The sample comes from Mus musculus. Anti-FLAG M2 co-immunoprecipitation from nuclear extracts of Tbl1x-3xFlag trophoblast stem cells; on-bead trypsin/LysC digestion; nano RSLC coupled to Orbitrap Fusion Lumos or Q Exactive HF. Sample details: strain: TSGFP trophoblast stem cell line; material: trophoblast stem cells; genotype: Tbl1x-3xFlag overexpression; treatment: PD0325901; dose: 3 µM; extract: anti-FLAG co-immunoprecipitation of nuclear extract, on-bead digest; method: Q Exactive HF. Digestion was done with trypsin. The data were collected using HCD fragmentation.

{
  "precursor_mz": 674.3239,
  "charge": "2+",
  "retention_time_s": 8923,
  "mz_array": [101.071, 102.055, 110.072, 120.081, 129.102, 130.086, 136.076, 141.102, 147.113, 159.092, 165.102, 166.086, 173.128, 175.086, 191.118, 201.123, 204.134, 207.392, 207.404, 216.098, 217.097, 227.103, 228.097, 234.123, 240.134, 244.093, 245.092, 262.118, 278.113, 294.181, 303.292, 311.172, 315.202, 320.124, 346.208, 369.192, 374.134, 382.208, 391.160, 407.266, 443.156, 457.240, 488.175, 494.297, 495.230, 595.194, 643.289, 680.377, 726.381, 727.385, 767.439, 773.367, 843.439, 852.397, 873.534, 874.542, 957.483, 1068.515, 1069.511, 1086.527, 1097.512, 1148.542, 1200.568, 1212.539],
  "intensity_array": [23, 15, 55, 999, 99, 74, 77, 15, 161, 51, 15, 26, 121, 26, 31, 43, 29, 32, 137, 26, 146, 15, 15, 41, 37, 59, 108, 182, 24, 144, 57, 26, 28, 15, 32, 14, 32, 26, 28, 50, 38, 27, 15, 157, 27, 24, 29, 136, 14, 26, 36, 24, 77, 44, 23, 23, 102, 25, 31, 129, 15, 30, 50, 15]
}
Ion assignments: y1 +K (147.113), y2 +F (294.181), y3 +L (407.266), y4 +S (494.297), y5 +W (680.377), y6 +Y (843.439), y7 +N (957.483), y8 +E (1086.527), y9 +N (1200.568), b2 +FN (262.118), b3 +E (391.160), y1-H2O (129.102), y1-NH3 (130.086), y8-H2O (1068.515), b2-NH3 (245.092), b3-NH3 (374.134), b4-NH3 (488.175), a2 (234.123), SL-CO internal (173.128), SL internal (201.123), NE-CO internal (216.098), NE internal (244.093), NY internal (278.113), imm(E) (102.055), imm(F) (120.081), imm(Y) (136.076), imm(W) (159.092), y8-H2O M+1 (1069.511)
Peptide matches:
1) FNENYWSLFK: 0.99
PTMs: none; Mass error: +2.8 ppm; Share of listed intensity explained: 72%; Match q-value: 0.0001; Source protein: Inactive tyrosine-protein kinase PRAG1 (Prag1, Q571I4); Protein's organism: Mus musculus; Measured neutral mass: 1346.633 Da